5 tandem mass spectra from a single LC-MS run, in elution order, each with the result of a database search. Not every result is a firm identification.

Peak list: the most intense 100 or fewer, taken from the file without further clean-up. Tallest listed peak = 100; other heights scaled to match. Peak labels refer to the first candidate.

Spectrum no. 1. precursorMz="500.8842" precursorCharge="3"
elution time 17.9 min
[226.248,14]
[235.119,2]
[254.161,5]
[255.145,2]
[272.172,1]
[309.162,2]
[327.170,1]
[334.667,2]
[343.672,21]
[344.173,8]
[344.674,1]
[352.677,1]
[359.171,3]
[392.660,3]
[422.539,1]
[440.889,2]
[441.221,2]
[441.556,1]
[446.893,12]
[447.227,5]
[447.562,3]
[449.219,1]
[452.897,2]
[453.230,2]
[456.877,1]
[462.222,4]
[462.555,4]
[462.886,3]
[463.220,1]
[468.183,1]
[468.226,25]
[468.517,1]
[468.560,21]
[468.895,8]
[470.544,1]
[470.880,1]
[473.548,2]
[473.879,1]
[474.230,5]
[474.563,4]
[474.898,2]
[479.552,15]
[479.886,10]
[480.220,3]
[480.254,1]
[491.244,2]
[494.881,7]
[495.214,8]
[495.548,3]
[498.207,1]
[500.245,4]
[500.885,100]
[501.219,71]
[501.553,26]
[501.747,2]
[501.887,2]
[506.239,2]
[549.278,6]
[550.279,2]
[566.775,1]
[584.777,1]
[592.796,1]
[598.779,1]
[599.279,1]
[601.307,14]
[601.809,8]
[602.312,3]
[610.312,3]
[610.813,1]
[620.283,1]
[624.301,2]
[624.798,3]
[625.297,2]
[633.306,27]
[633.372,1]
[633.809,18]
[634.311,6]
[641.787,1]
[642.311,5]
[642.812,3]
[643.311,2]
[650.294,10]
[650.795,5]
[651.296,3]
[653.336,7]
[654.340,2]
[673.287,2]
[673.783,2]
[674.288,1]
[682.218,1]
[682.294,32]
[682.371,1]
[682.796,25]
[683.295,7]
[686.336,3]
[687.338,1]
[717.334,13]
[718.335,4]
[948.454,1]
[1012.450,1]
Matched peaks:
235.119 → b2
254.161 → y2-H2O
255.145 → y2-NH3
272.172 → y2
309.162 → b5^2
327.170 → y6-CH4SO^2
343.672 → b6-H3PO4^2
344.173 → b6-H3PO4^2 iso1
344.674 → b6-H3PO4^2 iso2
359.171 → y6^2
392.660 → b6^2
449.219 → b8-H3PO4^2
468.226 → prec-H3PO4^3
468.560 → prec-H3PO4^3 iso1
468.895 → prec-H3PO4^3 iso2
479.552 → prec-CH4SO^3
479.886 → prec-CH4SO^3 iso1
480.220 → prec-CH4SO^3 iso2
480.254 → int PRPE
494.881 → prec-H2O^3
495.214 → prec-NH3^3
495.548 → prec-NH3^3 iso1
498.207 → b8^2
500.885 → prec^3
501.219 → prec^3 iso1
501.553 → prec^3 iso2
501.887 → prec^3 iso3
506.239 → y4
584.777 → y10-H3PO4^2
620.283 → y5
633.306 → y11-H3PO4^2
633.809 → y11-H3PO4^2 iso1
634.311 → y11-H3PO4^2 iso2
650.294 → y11-CH4SO^2
650.795 → y11-CH4SO^2 iso1
651.296 → y11-CH4SO^2 iso2
653.336 → y6-CH4SO
654.340 → y6-CH4SO iso1
673.287 → y11-H2O^2
673.783 → y11-NH3^2
674.288 → y11-NH3^2 iso1
682.294 → y11^2
682.796 → y11^2 iso1
683.295 → y11^2 iso2
686.336 → b6-H3PO4
687.338 → b6-H3PO4 iso1
717.334 → y6
718.335 → y6 iso1
1012.450 → y9-H3PO4
Peptide: HPRPES(ph)PNSM(ox)PR [0.99]
PTMs: phosphorylation on S6 and oxidation on M10
Explained intensity: 78%
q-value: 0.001
Precursor neutral mass: 1499.631 Da
Order taken from the database: R3-E5, S9-M10, P11-R12

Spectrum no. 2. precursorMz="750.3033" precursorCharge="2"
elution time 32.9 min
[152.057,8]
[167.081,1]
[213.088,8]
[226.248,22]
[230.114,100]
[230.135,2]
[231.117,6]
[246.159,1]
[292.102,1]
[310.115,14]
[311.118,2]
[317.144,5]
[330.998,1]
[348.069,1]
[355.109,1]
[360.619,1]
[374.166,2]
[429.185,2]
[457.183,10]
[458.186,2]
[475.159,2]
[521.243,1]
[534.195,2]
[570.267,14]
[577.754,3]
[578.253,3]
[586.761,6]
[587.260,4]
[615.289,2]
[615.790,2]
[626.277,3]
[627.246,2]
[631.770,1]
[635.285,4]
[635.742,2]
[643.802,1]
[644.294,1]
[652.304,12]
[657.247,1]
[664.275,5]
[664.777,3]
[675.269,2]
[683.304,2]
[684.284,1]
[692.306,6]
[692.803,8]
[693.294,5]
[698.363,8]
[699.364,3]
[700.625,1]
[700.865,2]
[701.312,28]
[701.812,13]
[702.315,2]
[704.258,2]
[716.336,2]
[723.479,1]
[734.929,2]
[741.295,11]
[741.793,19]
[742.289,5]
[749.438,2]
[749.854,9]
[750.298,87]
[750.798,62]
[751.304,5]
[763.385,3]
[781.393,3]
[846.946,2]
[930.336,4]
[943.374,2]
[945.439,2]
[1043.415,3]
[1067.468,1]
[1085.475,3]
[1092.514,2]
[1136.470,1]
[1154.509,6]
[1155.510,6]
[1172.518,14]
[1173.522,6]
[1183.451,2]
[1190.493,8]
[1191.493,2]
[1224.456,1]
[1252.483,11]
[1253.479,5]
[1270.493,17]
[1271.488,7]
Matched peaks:
213.088 → y2-NH3
230.114 → y2
231.117 → y2 iso1
292.102 → b3-H2O
310.115 → b3
311.118 → b3 iso1
317.144 → y3
374.166 → y4
429.185 → a4
457.183 → b4
458.186 → b4 iso1
534.195 → y5
570.267 → b5
586.761 → b11-H3PO4^2
587.260 → b11-H3PO4^2 iso1
615.289 → y11-H3PO4^2
615.790 → y11-H3PO4^2 iso1
627.246 → b11-NH3^2
635.285 → b12-H3PO4^2
635.742 → b11^2
643.802 → y12-H3PO4^2
664.275 → y11^2
664.777 → y11^2 iso1
675.269 → b12-H2O^2
684.284 → b12^2
692.803 → y12^2
698.363 → b6
699.364 → b6 iso1
701.312 → prec-H3PO4^2
701.812 → prec-H3PO4^2 iso1
702.315 → prec-H3PO4^2 iso2
704.258 → y7-H3PO4
741.295 → prec-H2O^2
741.793 → prec-NH3^2
742.289 → prec-NH3^2 iso1
750.298 → prec^2
750.798 → prec^2 iso1
751.304 → prec^2 iso2
781.393 → b7-H2O
930.336 → y8
945.439 → y9-H3PO4
1043.415 → y9
1085.475 → b10-H3PO4
1092.514 → y10-H3PO4
1172.518 → b11-H3PO4
1173.522 → b11-H3PO4 iso1
1183.451 → b10
1190.493 → y10
1191.493 → y10 iso1
1252.483 → b11-H2O
1253.479 → b11-H2O iso1
1270.493 → b11
1271.488 → b11 iso1
Peptide: DGHFLKTS(ph)C(cam)GSPN [0.55] / DGHFLKT(ph)SC(cam)GSPN [0.40]
Precursor neutral mass: 1498.592 Da

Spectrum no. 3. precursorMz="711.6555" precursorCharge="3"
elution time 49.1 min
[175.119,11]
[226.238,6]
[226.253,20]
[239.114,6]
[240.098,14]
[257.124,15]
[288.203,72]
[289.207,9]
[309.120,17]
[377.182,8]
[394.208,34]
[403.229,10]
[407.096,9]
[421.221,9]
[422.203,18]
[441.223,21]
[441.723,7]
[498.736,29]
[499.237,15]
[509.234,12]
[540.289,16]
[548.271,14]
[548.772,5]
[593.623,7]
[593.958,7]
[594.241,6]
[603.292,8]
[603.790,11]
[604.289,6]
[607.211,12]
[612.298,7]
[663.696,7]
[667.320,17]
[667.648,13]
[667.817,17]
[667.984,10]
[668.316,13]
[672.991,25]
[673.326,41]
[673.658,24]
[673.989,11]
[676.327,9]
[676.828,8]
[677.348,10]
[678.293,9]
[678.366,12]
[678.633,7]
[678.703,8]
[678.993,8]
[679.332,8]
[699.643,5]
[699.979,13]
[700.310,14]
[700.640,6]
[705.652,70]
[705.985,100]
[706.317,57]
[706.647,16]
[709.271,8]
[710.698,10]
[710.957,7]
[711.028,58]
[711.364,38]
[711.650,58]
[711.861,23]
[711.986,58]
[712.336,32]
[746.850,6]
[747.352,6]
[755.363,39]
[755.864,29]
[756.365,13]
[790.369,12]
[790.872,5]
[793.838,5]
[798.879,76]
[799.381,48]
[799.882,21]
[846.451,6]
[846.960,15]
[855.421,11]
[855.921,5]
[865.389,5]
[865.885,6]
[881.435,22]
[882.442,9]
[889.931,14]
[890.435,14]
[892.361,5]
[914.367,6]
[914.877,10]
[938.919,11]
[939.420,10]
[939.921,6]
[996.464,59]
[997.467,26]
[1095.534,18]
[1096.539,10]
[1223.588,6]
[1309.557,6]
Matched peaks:
175.119 → y1
239.114 → b2-H2O
240.098 → b2-NH3
257.124 → b2
288.203 → y2
289.207 → y2 iso1
403.229 → y3
407.096 → b3-NH3
441.223 → y7^2
441.723 → y7^2 iso1
498.736 → y8^2
499.237 → y8^2 iso1
540.289 → y4
548.271 → y9^2
548.772 → y9^2 iso1
603.292 → y10-H2O^2
603.790 → y10-NH3^2
604.289 → y10-NH3^2 iso1
607.211 → b5-NH3
612.298 → y10^2
667.320 → y11-H2O^2
667.817 → y11-NH3^2
668.316 → y11-NH3^2 iso1
676.327 → y11^2
676.828 → y11^2 iso1
677.348 → y5
678.993 → prec-H3PO4^3
679.332 → prec-H3PO4^3 iso1
705.652 → prec-H2O^3
705.985 → prec-NH3^3
706.317 → prec-NH3^3 iso1
706.647 → prec-NH3^3 iso2
711.650 → prec^3
711.986 → prec^3 iso1
746.850 → y13-NH3^2
747.352 → y13-NH3^2 iso1
755.363 → y13^2
755.864 → y13^2 iso1
756.365 → y13^2 iso2
790.369 → y14-NH3^2
790.872 → y14-NH3^2 iso1
798.879 → y14^2
799.381 → y14^2 iso1
799.882 → y14^2 iso2
855.421 → y15^2
855.921 → y15^2 iso1
881.435 → y7
882.442 → y7 iso1
889.931 → y16-H3PO4^2
890.435 → y16-H3PO4^2 iso1
892.361 → b8-H2O
914.367 → b16-H2O^2
914.877 → b16-H2O^2 iso1
938.919 → y16^2
939.420 → y16^2 iso1
939.921 → y16^2 iso2
996.464 → y8
997.467 → y8 iso1
1095.534 → y9
1096.539 → y9 iso1
1223.588 → y10
Peptide: QQS(ph)LSSAQQVN(deam)GFHHDLR [0.90]
PTMs: phosphorylation on S3 and deamidation on N11
Explained intensity: 68%
Precursor neutral mass: 2131.945 Da
Order taken from the database: S6-A7, G12-F13

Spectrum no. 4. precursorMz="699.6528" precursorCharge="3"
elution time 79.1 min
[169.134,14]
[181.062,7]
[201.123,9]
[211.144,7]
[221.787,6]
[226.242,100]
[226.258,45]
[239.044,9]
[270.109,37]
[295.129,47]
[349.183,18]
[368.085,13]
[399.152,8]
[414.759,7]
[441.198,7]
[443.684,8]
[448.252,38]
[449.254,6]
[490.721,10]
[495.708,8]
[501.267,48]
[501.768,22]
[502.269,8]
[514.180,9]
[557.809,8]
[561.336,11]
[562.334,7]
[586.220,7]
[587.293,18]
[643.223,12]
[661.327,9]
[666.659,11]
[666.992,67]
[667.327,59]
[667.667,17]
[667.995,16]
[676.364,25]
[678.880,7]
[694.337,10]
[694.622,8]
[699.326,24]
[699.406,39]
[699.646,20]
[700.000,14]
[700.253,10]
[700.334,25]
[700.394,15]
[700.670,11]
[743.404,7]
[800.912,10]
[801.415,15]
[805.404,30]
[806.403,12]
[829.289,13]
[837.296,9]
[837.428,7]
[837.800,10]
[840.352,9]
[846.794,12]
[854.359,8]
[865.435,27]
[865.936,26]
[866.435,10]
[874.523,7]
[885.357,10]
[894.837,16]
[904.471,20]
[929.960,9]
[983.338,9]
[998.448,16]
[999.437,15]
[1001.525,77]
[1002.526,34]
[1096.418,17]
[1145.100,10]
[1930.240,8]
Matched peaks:
211.144 → int LP
239.044 → b2
270.109 → b3-H3PO4
349.183 → y3
368.085 → b3
399.152 → b4-H3PO4
441.198 → int PVED
448.252 → y4
449.254 → y4 iso1
501.267 → y9^2
501.768 → y9^2 iso1
502.269 → y9^2 iso2
514.180 → b5-H3PO4
557.809 → y10^2
561.336 → y5
643.223 → b6-H3PO4
666.992 → prec-H3PO4^3
667.327 → prec-H3PO4^3 iso1
667.667 → prec-H3PO4^3 iso2
676.364 → y6
678.880 → y12^2
743.404 → y13^2
800.912 → y14^2
801.415 → y14^2 iso1
805.404 → y7
806.403 → y7 iso1
865.435 → y15^2
865.936 → y15^2 iso1
866.435 → y15^2 iso2
885.357 → b8-H3PO4
904.471 → y8
929.960 → y16^2
983.338 → b8
998.448 → b9-H3PO4
1001.525 → y9
1002.526 → y9 iso1
1096.418 → b9
Peptide: S(ph)AEEDENKLPVEDIVSSR [0.99]
PTMs: phosphorylation on S1
Explained intensity: 55%
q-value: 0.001
Precursor neutral mass: 2095.937 Da
Peptide ends: one end was not made by the enzyme
Order taken from the database: S1-A2, N7-K8, S16-R18

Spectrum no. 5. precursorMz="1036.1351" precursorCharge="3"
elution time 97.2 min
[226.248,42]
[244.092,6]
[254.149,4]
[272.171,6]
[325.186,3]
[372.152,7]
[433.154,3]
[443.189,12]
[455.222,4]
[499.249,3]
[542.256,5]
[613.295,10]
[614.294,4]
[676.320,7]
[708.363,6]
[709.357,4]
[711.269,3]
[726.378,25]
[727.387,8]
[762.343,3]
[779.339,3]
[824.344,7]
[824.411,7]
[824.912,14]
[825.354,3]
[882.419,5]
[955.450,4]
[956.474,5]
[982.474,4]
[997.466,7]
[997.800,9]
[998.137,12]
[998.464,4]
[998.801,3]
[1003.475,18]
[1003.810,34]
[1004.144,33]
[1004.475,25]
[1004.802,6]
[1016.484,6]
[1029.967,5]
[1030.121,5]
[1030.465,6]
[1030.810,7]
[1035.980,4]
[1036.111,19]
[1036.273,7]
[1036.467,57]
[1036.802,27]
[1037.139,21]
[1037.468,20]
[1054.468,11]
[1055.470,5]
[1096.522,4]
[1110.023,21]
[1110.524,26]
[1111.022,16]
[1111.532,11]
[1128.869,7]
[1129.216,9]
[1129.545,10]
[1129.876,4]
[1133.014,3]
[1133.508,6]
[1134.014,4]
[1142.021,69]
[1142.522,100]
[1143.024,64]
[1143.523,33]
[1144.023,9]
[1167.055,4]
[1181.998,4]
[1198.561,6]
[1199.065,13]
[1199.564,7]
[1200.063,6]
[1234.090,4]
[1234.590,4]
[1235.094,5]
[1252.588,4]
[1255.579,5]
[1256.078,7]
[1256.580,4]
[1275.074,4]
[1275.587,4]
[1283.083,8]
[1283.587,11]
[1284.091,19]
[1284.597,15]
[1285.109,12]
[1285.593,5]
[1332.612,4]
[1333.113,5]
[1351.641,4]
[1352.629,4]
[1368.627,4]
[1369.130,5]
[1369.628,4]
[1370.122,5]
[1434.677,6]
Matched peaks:
254.149 → b3-H2O
272.171 → y2
325.186 → int NIP
499.249 → b6-H3PO4
542.256 → y5-NH3
613.295 → b7-H3PO4
614.294 → b7-H3PO4 iso1
711.269 → b7
726.378 → b8-H3PO4
727.387 → b8-H3PO4 iso1
824.344 → b8
824.411 → y16^2
824.912 → y16^2 iso1
825.354 → b8 iso1
955.450 → y18^2
1003.475 → prec-H3PO4^3
1003.810 → prec-H3PO4^3 iso1
1004.144 → prec-H3PO4^3 iso2
1004.475 → prec-H3PO4^3 iso3
1030.121 → prec-H2O^3
1133.014 → y21-H2O^2
1133.508 → y21-NH3^2
1134.014 → y21-NH3^2 iso1
1142.021 → y21^2
1142.522 → y21^2 iso1
1143.024 → y21^2 iso2
1143.523 → y21^2 iso3
1198.561 → y22^2
1199.065 → y22^2 iso1
1199.564 → y22^2 iso2
1200.063 → y22^2 iso3
1255.579 → y23^2
1256.078 → y23^2 iso1
1256.580 → y23^2 iso2
1275.074 → y24-H2O^2
1284.091 → y24^2
1284.597 → y24^2 iso1
1285.109 → y24^2 iso2
1434.677 → y14
Peptide: ASLS(ph)TGNIPEM(ox)FDGRPSFTEGSGLEASPR [0.50] / AS(ph)LSTGNIPEM(ox)FDGRPSFTEGSGLEASPR [0.35] / ASLST(ph)GNIPEM(ox)FDGRPSFTEGSGLEASPR [0.10]
Precursor neutral mass: 3105.383 Da

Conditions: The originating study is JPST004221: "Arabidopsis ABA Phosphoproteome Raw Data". This sample is of Arabidopsis thaliana origin. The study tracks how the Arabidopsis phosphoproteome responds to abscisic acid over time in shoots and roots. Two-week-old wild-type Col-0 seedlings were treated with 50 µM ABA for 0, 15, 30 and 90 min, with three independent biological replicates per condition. Recorded for this sample: strain: Col-0; genotype: wild type; material: root; treatment: abscisic acid (ABA); dose: 50 µM; time: 0 min; extract: phosphopeptide enrichment (HAMMOC). Digestion of the proteins employed trypsin. Run on Q Exactive, fragmented with HCD.